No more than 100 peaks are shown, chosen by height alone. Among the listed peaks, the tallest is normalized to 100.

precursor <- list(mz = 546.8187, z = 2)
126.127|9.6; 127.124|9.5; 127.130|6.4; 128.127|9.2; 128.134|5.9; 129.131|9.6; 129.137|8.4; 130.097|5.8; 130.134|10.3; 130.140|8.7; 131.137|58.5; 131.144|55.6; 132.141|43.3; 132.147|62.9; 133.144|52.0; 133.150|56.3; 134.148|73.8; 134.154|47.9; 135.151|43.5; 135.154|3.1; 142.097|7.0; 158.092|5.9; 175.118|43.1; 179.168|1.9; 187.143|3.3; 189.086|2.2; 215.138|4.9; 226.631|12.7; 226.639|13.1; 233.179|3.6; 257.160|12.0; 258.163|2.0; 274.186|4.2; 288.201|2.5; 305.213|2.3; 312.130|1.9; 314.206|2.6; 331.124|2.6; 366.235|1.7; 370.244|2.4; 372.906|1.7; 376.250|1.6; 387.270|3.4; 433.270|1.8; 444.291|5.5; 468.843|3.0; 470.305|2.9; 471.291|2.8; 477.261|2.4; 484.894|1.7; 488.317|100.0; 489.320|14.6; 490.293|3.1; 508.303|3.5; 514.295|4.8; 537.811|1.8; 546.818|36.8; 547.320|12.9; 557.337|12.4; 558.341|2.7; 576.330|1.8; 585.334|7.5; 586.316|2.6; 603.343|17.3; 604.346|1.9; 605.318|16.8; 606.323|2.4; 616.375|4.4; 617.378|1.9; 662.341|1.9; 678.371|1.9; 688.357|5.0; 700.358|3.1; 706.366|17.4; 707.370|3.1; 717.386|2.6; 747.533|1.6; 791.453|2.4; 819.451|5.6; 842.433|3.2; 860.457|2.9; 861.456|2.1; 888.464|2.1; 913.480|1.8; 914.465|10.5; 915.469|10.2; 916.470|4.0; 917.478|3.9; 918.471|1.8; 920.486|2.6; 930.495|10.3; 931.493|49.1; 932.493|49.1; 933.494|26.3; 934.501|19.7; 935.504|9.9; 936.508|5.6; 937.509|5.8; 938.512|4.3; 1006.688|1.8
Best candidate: (+304.21)-ANDTIVR
Posterior probability: 0.99
Mods: a TMTpro tag on the N-terminus; Precursor mass error: -2.8 ppm; Matched intensity: 74%; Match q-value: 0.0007; From protein: Titin (Ttn, A2ASS6); Residues: 20930-20936; Observed mass: 1091.623 Da; Stretches of unproven order: none
Peak identities: y1 (175.12), y2 (274.19), y3 (387.27), y4 (488.32), y5 (603.34), y6 (717.39), b1 (376.25), b2 (490.29), b3 (605.32), b4 (706.37), b5 (819.45), y1-17 (158.09), y2-17 (257.16), y3-17 (370.24), y4-18 (470.31), y4-17 (471.29), y5-18 (585.33), y5-17 (586.32), y6-17 (700.36), b4-18 (688.36), a4 (678.37), a5 (791.45), prec-18^2+ (537.81), prec^2+ (546.82), internal-TI-28 (187.14), internal-TI (215.14), internal-TIV (314.21), internal-NDT (331.12), tag ion (305.21), tag reporter (126.13), tag reporter (127.12), tag reporter (127.13), tag reporter (128.13), tag reporter (128.13), tag reporter (129.13), tag reporter (129.14), tag reporter (130.13), tag reporter (130.14), tag reporter (131.14), tag reporter (131.14), tag reporter (132.14), tag reporter (132.15), tag reporter (133.14), tag reporter (133.15), tag reporter (134.15), tag reporter (134.15), tag reporter (135.15), tag reporter (135.15), y2-17 isotope (258.16), y4 isotope (489.32), prec^2+ isotope (547.32), y5 isotope (604.35), b3 isotope (606.32), b4 isotope (707.37)

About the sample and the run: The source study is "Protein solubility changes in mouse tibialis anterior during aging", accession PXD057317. The sample was taken from Mus musculus. Protease for the digest: trypsin. Spectra were recorded on Orbitrap Exploris 480 using HCD fragmentation.